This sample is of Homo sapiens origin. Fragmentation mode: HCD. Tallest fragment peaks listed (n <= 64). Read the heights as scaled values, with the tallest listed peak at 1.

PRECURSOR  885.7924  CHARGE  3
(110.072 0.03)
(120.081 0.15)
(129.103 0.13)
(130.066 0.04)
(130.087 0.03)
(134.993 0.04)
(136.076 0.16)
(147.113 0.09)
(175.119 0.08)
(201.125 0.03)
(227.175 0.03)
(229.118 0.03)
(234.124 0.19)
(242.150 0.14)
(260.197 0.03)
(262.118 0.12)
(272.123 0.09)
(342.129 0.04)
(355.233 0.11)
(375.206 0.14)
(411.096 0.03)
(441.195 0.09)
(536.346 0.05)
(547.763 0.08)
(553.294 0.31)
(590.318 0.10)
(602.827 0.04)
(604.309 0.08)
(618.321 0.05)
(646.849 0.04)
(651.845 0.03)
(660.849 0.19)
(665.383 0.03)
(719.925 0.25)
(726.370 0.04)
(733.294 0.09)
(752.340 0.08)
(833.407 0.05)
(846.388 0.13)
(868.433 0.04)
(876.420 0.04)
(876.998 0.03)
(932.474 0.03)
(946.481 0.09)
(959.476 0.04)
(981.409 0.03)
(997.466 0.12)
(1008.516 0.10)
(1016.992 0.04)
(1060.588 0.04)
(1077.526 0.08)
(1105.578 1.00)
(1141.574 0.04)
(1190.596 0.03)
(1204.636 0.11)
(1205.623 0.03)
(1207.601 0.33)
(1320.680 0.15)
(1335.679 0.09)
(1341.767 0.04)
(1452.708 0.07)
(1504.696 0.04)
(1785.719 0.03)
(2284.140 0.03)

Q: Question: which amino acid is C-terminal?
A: Lysine, K.

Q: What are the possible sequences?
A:
  NFLSEDKYPLIMVPDEVEYLLK, near certain

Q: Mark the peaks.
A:
120.08 → imm. F
129.10 → y1-18
130.09 → y1-17
136.08 → imm. Y
147.11 → y1
201.13 → internal-LS
227.18 → internal-LI
229.12 → internal-EV
234.12 → a2
260.20 → y2
262.12 → b2
342.13 → internal-PDE
375.21 → b3
441.20 → internal-VPDE
536.35 → y4
547.76 → b9(2+)
553.29 → y9(2+)
602.83 → y10(2+)
604.31 → b10(2+)
651.85 → b11-18(2+)
660.85 → b11(2+)
665.38 → y5
726.37 → b12(2+)
997.47 → b8
1008.52 → y8
1105.58 → y9
1190.60 → b10-17
1204.64 → y10
1207.60 → b10
1320.68 → b11
1335.68 → y11

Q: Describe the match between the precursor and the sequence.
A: Against the calculated m/z of 885.7924, the error is 0.0 ppm.

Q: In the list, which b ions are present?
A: b2, b3, b8, b9, b10, b11 and b12.

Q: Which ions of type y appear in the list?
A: y1, y2, y4, y5, y8, y9, y10 and y11.